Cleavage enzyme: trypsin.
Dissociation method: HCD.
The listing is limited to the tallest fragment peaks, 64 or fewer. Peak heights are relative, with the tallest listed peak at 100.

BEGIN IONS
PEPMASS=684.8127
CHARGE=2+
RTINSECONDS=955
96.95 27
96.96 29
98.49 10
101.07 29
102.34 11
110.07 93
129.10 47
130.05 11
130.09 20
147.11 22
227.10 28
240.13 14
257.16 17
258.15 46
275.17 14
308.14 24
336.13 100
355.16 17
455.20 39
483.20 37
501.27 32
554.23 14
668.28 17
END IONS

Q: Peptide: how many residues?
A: A total of 12 residues.

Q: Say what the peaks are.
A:
147.11: y1 +K
275.17: y2 +Q
501.27: y4 +PE
336.13: b3 +[-17.0265]-QSH
483.20: b4 +F
554.23: b5 +A
668.28: b6 +N
129.10: y1-H2O
130.09: y1-NH3
257.16: y2-H2O
258.15: y2-NH3
308.14: a3
455.20: a4
227.10: internal EP
355.16: internal PEQ
101.07: imm. Q
110.07: imm. H

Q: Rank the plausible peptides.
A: [-17.0265]-QSHFANAEPEQK
Posterior probability: 0.99
Close rivals: none found

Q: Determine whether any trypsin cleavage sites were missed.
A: None were missed.

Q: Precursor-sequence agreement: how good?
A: The error is +0.2 ppm relative to the theoretical m/z of 684.8126.